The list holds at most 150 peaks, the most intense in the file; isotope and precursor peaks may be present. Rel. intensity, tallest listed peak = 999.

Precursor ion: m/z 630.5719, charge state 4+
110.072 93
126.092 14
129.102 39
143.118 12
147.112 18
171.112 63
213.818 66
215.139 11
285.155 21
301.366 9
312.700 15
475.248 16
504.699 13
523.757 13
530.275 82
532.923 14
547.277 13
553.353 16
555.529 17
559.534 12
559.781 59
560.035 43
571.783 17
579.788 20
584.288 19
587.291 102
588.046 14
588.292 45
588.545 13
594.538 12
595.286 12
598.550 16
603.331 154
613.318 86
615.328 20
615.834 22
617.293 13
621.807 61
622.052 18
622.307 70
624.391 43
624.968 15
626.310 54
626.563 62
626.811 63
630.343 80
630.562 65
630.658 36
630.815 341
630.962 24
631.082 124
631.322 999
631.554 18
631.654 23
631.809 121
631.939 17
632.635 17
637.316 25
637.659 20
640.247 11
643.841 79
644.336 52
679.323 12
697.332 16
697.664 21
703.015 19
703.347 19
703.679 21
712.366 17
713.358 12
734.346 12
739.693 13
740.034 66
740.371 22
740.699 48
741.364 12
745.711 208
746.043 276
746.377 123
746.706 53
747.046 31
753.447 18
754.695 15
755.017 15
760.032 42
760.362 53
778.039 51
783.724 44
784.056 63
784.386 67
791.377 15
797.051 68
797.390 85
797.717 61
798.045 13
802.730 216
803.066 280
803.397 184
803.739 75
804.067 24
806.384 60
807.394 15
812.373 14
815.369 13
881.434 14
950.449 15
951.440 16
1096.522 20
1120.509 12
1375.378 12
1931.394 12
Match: IGNPLDRDTNHGPQNHEAHLRK
Probability: 0.99
Modified residues: none
Formula: C105H167N39O34
Precursor mass error: +1.9 ppm
Share of listed intensity explained: 38%
Protein: Cytosolic 10-formyltetrahydrofolate dehydrogenase (Aldh1l1, Q8R0Y6)
Position in protein: 736-757
Residues the ladder does not order: L5-D6, R7-D8, T9-N10, P13-H16, H19-L20
Labelled peaks: 110.072 immonium H, 129.102 y1-H2O, 143.118 a2, 147.112 y1, 171.112 b2, 285.155 b3, 312.700 y5++, 475.248 y12+++, 553.353 y4, 559.534 y19++++, 588.046 y20++++, 615.328 y10++, 615.834 y10++ iso1, 617.293 b11++, 624.391 y5, 626.310 parent-NH3++++, 626.563 parent-NH3++++ iso1, 626.811 parent-NH3++++ iso2, 632.635 b17+++, 637.316 y16+++, 643.841 y11++, 712.366 y12++, 713.358 y18+++, 739.693 b20+++, 745.711 y19+++, 746.043 y19+++ iso1, 746.377 y19+++ iso2, 746.706 y19+++ iso3, 753.447 y6, 783.724 y20+++, 784.056 y20+++ iso1, 784.386 y20+++ iso2, 802.730 y21+++, 803.066 y21+++ iso1, 803.397 y21+++ iso2, 806.384 b15-H2O++, 881.434 b8, 1096.522 b10

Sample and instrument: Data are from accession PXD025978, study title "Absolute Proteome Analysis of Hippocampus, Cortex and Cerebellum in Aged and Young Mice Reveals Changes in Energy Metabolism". The sample was sourced from Mus musculus. Sample details: strain: C57BL/10J; extract: SDS lysate, MED FASP LysC and trypsin digest. The protein sample was treated with trypsin for digestion. Spectra were acquired by HCD fragmentation; the instrument was Q Exactive HF.